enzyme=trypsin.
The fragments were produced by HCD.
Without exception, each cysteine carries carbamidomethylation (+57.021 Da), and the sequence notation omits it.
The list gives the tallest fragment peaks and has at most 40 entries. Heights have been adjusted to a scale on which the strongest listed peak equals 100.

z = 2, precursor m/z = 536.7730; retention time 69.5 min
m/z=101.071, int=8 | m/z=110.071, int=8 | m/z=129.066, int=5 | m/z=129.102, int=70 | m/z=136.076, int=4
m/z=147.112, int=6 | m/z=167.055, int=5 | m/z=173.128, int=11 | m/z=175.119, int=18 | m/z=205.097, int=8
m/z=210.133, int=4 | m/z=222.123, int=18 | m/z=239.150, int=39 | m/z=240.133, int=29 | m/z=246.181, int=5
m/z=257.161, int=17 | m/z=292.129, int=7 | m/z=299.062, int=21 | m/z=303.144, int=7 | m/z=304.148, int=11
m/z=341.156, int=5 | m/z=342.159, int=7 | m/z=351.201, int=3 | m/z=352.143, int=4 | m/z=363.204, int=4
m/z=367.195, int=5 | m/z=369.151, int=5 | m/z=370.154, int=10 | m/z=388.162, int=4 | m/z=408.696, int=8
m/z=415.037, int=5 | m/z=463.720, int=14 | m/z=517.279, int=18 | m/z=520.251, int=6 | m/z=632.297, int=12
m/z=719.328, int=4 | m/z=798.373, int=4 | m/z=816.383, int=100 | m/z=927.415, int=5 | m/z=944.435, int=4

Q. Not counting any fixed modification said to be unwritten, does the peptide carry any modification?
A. Yes, the peptide has deamidation on N5.

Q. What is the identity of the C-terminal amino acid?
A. That is arginine (R).

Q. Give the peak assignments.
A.
  175.12 y1
  517.28 y4
  632.30 y5
  719.33 y6
  816.38 y7
  408.70 y7 2+
  944.44 y8
  257.16 b2
  798.37 y7-H2O
  927.42 y8-NH3
  463.72 y8-H2O 2+
  239.15 b2-H2O
  240.13 b2-NH3
  101.07 imm(Q)

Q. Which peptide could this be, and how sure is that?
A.
1) KQPSN[Deamidated]NLDR | 95%